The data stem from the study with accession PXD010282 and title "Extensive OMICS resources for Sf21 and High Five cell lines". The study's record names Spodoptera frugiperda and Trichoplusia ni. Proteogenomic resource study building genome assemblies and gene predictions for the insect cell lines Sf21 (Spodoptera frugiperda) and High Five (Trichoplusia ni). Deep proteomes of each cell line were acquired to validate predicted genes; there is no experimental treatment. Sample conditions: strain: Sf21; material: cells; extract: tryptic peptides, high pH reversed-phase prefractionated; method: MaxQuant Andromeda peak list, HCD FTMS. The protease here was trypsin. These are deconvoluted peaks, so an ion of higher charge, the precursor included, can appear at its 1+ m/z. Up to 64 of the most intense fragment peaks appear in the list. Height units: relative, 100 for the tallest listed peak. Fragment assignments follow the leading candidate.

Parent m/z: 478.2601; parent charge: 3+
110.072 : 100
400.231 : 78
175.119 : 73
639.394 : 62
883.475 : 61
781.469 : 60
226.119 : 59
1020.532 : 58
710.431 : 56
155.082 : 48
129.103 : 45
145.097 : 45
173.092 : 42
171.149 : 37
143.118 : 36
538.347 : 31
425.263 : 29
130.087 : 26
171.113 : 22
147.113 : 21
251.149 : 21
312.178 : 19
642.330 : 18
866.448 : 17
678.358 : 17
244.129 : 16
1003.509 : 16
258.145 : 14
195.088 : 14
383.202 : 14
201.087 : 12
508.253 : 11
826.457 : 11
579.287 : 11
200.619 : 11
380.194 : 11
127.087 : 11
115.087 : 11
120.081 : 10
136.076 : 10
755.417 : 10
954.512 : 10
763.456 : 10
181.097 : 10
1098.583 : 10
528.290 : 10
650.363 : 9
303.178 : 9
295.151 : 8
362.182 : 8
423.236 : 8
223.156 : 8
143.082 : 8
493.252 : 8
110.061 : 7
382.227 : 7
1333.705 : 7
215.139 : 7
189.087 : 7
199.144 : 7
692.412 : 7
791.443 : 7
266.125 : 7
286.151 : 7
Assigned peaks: imm H at 110.072; a2 at 143.118; b2 at 171.113; y1 at 175.119; y3^2+ at 200.619; HGA internal at 266.125; y2-NH3 at 286.151; y2 at 303.178; ELH-H2O internal at 362.182; ELH internal at 380.194; y3-NH3 at 383.202; y3 at 400.231; y4 at 528.290; y5 at 642.330; a7 at 650.363; b7 at 678.358; y6 at 755.417; b8 at 791.443; y7 at 826.457; y8-NH3 at 866.448; y8 at 883.475; y9-NH3 at 1003.509; y9 at 1020.532; y12 at 1333.705
Suggested sequence: VAELHGALNQPQR, confident, 99%
Modifications: none
Theoretical neutral mass: 1431.7583 Da
Error: +0.1 ppm
Order taken from the database: E3-L4